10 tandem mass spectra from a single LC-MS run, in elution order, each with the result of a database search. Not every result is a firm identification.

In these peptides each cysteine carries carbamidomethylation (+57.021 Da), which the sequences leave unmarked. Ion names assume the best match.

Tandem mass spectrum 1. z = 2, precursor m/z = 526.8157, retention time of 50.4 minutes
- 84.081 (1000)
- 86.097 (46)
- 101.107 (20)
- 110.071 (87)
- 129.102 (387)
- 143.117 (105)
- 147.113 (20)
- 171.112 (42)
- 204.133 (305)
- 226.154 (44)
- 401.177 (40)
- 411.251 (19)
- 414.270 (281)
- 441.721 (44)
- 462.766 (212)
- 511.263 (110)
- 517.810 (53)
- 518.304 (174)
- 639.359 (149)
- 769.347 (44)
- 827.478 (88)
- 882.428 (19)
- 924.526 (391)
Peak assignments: y1 +K (147.113), y2 +G (204.133), y4 +PL (414.270), y7 +YLH (827.478), y8 +P (924.526), y8^2+ (462.766), b2 +KP (226.154), b5 +YLH (639.359), y1-H2O (129.102), a1 (101.107), precursor-H2O^2+ (517.810), precursor-NH3^2+ (518.304), internal LG-CO (143.117), internal LG (171.112), internal PYLH (511.263), immonium K-NH3 (84.081), immonium L/I (86.097), immonium H (110.071)
Leading candidate: KPYLHPLGK (99%)
Mods: none
Intensity explained: 95%
Cleavages seen: 5 of 8
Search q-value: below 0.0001
Protein: Acylneuraminate cytidylyltransferase (PP_1790, Q88LY6)
Protein positions: 197-205
Measured neutral mass: 1051.617 Da

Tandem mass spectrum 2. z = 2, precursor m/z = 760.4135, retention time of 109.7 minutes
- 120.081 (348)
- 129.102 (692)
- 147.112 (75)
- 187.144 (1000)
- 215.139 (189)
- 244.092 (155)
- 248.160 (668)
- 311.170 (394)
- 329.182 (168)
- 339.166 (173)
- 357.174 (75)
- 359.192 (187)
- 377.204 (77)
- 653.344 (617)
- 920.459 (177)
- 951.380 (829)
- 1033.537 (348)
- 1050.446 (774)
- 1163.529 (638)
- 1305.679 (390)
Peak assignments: y1 +K (147.112), y2 +T (248.160), y3 +E (377.204), y8 (920.459), y9 +I (1033.537), y12 +GSK (1305.679), y12^2+ (653.344), b2 +TI (215.139), b4 +GS (359.192), y1-H2O (129.102), a2 (187.144)
Leading candidate: TIGSKIDDSLIETK (98%)
Mods: none
Intensity explained: 55%
Cleavages seen: 7 of 13
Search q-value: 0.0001
Protein: Lipoprotein (PP_1322, Q88N90)
Protein positions: 40-53
Measured neutral mass: 1518.812 Da

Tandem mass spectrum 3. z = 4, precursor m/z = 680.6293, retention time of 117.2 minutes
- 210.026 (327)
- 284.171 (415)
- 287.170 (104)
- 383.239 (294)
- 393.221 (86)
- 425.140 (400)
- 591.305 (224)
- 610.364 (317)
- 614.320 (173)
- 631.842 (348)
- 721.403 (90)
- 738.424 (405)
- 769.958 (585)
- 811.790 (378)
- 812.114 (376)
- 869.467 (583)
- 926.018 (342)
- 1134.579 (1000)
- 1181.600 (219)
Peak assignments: y2 +HK (284.171), y3 +V (383.239), y5 +NI (610.364), y6 +Q (738.424), y7 +M (869.467), y10 +PSQ (1181.600), y10^2+ (591.305), y21^3+ (811.790), b3 +TGK (287.170), b14^2+ (769.958), b17^2+ +PSQ (926.018), y6-NH3 (721.403)
Leading candidate: TGKPVNIKKPQFLSPSQMQNIVHK (90%)
Mods: none
Intensity explained: 59%
Cleavages seen: 7 of 23
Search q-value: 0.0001
Protein: 2-dehydro-3-deoxyphosphooctonate aldolase 2 (kdsA2, Q88LX0)
Protein positions: 128-151
Measured neutral mass: 2718.488 Da

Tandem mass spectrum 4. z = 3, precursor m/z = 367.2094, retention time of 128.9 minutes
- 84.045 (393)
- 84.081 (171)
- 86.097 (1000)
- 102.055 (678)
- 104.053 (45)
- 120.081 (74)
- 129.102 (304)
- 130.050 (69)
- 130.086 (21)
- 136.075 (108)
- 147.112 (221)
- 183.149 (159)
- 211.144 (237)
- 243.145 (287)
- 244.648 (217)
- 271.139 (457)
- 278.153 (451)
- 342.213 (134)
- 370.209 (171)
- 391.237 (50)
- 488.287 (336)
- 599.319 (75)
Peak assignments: y1 +K (147.112), y2 +M (278.153), y3 +I (391.237), y4 +P (488.287), y4^2+ (244.648), b4 (271.139), b5 +V (370.209), y1-H2O (129.102), y1-NH3 (130.086), y5-H2O (599.319), a4 (243.145), a5 (342.213), internal PI-CO (183.149), internal PI (211.144), immonium E-H2O (84.045), immonium K-NH3 (84.081), immonium L/I (86.097), immonium E (102.055), immonium M (104.053)
Leading candidate: GGGVVLEPIMK (99%)
Mods: none
Intensity explained: 96%
Cleavages seen: 6 of 10
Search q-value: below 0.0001
Protein: Elongation factor G 1 (fusA, Q88QN8)
Protein positions: 620-630
Measured neutral mass: 1098.606 Da

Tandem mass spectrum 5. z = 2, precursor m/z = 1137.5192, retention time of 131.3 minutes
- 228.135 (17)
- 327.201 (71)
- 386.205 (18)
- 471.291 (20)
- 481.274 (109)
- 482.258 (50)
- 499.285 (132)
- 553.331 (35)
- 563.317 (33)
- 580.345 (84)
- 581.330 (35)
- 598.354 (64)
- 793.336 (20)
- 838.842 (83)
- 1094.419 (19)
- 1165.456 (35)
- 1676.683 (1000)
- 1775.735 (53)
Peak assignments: y7 (793.336), y10 +ADD (1094.419), y11 +A (1165.456), y16 (1676.683), y16^2+ (838.842), y17 +V (1775.735), b4 (386.205), b5 +L (499.285), b6 +V (598.354), b5-H2O (481.274), b5-NH3 (482.258), b6-H2O (580.345), b6-NH3 (581.330), a5 (471.291), internal NL (228.135), internal VNL (327.201)
Leading candidate: ATVNLVPGDEIAADDEGESESR (90%)
Mods: none
Intensity explained: 96%
Cleavages seen: 6 of 21
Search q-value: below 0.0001
Protein: DNA topoisomerase 1 (topA, Q88KZ9)
Protein positions: 636-657
Measured neutral mass: 2273.024 Da

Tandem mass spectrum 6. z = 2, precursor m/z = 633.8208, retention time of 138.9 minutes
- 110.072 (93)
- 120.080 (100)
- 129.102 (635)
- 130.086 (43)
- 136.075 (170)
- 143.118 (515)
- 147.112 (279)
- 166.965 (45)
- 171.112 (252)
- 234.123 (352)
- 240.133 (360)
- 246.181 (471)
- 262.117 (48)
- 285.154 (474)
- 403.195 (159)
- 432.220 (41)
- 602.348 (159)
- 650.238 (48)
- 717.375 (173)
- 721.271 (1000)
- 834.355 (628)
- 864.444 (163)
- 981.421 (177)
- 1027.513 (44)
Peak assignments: y1 +K (147.112), y2 +V (246.181), y6 (602.348), y7 +D (717.375), y8 +F (864.444), y9 +Y (1027.513), b2 +(pyro)-QK (240.133), b3 +Y (403.195), y1-H2O (129.102), y1-NH3 (130.086), immonium F (120.080), immonium Y (136.075)
Leading candidate: (pyro)-QKYFDGALDVK (99%)
Mods: cyclisation to pyroglutamate on the N-terminus
Intensity explained: 43%
Cleavages seen: 6 of 10
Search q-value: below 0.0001
Measured neutral mass: 1265.627 Da

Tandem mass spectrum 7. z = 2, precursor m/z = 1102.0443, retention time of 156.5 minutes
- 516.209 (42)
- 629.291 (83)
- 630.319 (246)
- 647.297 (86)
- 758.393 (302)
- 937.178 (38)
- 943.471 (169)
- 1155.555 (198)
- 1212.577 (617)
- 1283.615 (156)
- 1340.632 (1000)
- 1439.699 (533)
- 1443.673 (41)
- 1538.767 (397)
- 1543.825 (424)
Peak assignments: y7 (758.393), y9 +GQ (943.471), y11 +PD (1155.555), y12 +G (1212.577), y13 +A (1283.615), y14 +G (1340.632), y15 +V (1439.699), y16 +V (1538.767), b6-H2O (647.297)
Leading candidate: SEFSTIVVGAGPDGQPVGQAMR (90%)
Mods: none
Intensity explained: 80%
Cleavages seen: 8 of 21
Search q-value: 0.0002
Protein: AAA+ ATPase domain-containing protein (PP_1372, Q88N44)
Protein positions: 2-23
Measured neutral mass: 2202.074 Da

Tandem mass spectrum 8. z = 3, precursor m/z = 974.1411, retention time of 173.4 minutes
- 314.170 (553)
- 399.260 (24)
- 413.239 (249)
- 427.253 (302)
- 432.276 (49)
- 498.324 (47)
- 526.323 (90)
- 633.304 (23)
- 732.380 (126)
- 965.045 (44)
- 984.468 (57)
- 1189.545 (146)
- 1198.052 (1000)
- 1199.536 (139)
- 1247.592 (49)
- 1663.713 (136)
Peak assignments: y4 (432.276), y15 (1663.713), y22^2+ (1198.052), y23^2+ +V (1247.592), b3 +IAE (314.170), b4 +L (427.253), b5 +V (526.323), y22-NH3^2+ (1189.545), a4 (399.260), a5 (498.324), internal AELV (413.239)
Leading candidate: IAELVPGNLNHVFYTNSGSECADTALK (60%)
Measured neutral mass: 2919.401 Da

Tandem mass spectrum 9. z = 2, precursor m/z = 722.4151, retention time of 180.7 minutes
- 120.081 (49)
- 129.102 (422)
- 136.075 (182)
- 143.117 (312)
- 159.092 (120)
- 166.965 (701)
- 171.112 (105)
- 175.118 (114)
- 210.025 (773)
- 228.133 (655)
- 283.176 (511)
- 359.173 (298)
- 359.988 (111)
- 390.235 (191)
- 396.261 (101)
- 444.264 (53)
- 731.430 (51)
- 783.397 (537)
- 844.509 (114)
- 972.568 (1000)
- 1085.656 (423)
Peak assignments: y3 +KDK (390.235), y6 +ELV (731.430), y7 +I (844.509), y9 +GA (972.568), y10 +L (1085.656), b2 +GL (171.112), b3 +G (228.133), b4 +M (359.173), y1-H2O (129.102), a2 (143.117)
Leading candidate: GLGMLGAIELVKDK (99%)
Mods: none
Intensity explained: 52%
Cleavages seen: 7 of 13
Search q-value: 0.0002
Measured neutral mass: 1442.816 Da

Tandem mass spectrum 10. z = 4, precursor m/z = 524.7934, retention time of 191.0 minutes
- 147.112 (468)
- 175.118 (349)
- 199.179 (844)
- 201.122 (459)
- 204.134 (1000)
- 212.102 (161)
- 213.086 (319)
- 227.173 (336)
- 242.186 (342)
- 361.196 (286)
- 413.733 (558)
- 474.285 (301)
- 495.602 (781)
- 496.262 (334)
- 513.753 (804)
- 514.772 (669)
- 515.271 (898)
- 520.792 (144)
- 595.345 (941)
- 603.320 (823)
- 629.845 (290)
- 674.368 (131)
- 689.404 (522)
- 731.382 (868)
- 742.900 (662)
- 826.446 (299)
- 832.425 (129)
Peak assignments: y1 +K (147.112), y2 +G (204.134), y7 (689.404), y8^2+ +H (413.733), y12^2+ (629.845), y14^2+ +PE (742.900), y14^3+ (495.602), b5-NH3 (595.345), b13-NH3^2+ (731.382), internal LK (242.186)
Leading candidate: QELKIPEGYVLHAMVAIGK (90%)
Mods: none
Intensity explained: 47%
Cleavages seen: 6 of 18
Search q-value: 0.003
Protein: Oxidoreductase (Nitroreductase family) (PP_4588, Q88E78)
Protein positions: 145-163
Measured neutral mass: 2095.144 Da

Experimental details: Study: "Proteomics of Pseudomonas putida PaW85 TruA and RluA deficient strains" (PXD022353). Species of origin: Pseudomonas putida KT2440. Peptides were generated by digestion with trypsin. The peptides were measured on LTQ Orbitrap XL.